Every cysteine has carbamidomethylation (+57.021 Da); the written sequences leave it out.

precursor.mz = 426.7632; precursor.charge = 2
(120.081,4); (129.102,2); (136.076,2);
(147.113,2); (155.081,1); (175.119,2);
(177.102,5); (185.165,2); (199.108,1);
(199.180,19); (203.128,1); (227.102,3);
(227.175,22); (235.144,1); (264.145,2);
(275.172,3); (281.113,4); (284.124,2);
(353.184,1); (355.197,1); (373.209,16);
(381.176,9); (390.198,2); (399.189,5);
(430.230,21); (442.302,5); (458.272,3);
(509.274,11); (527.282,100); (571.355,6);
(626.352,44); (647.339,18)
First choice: LLVPGPEK
Assignment confidence: firm
Molecular formula: C40H69N9O11
Cleavages seen: 5 of 7
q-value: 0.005
From protein: Synaptic vesicle membrane protein VAT-1 homolog (VAT1, Q99536)
Species: Homo sapiens
Precursor neutral mass: 851.512 Da
Fragment matches: y1-H2O (129.102), y1 (147.113), internal-PG (155.081), internal-PE-CO (199.108), a2 (199.180), internal-PE (227.102), b2 (227.175), y5++ (264.145), internal-GPE (284.124), y3-H2O (355.197), y3 (373.209), internal-PGPE (381.176), y4 (430.230), y5-H2O (509.274), y5 (527.282), y6 (626.352)

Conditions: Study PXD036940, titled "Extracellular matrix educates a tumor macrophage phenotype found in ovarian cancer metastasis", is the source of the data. Sample: Homo sapiens. The study asks whether the tumor extracellular matrix directly educates tumor-associated macrophage phenotypes in ovarian cancer omental metastasis. Patient metastatic tissues were decellularized, and their ECM composition was profiled by ECM-focused proteomics; these profiles were grouped into ECM composition groups and related to disease score and immune cell counts. Monocytes were then cultured on the decellularized tissues. Proteins were cut into peptides with trypsin. Spectra were acquired on Q Exactive.